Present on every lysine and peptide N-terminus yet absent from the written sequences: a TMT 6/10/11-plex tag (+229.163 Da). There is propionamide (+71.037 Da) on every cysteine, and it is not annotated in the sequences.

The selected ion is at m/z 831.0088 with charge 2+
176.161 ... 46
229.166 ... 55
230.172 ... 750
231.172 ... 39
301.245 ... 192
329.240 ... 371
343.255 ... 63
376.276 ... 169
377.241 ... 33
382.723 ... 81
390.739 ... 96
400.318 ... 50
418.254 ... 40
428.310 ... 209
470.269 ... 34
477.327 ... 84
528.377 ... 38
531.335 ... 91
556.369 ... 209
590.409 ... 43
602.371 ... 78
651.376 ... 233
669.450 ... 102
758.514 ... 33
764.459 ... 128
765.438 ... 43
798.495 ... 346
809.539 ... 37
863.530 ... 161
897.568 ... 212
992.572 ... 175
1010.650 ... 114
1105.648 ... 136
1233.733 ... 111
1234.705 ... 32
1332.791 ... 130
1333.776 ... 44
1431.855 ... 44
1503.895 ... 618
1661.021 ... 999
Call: VVQLEVLCTK (99%)
Modified residues: only the fixed ones; Chemical formula: C69[13C]8H135N15[15N]2O20S; Calculated monoisotopic mass: 1659.9999 Da; Precursor error: +1.9 ppm; Bond coverage: 9 of 9; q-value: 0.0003; Protein match: 5'-nucleotidase (Nt5e, Q61503); Taxon: Mus musculus; Observed mass: 1660.003 Da
Peaks accounted for: 1661.021 [precursor]; 230.172 [whole tag]; 329.240 [b1]; 798.495 [b5]; 651.376 [y3]; 897.568 [b6]; 428.310 [b2]; 556.369 [b3]; 301.245 [a1]; 992.572 [y6]; 376.276 [y1]; 863.530 [y5]; 1105.648 [y7]; 1332.791 [y9]; 764.459 [y4]; 1010.650 [b7]; 1233.733 [y8]; 669.450 [b4]; 477.327 [y2]; 400.318 [a2]; 231.172 [whole tag M+1]; 528.377 [a3]

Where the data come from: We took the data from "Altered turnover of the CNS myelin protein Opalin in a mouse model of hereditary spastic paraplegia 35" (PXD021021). The sample is from Mus musculus. Experimental condition: material: brain myelin; mixed conditions: wild type and FA2H knockout at 6, 13 and 17 months. Cleavage enzyme: trypsin. Note that the instrument was LTQ Orbitrap Velos. Peaks come from MaxQuant's processed lists, in which most multiply charged fragments are given as 1+.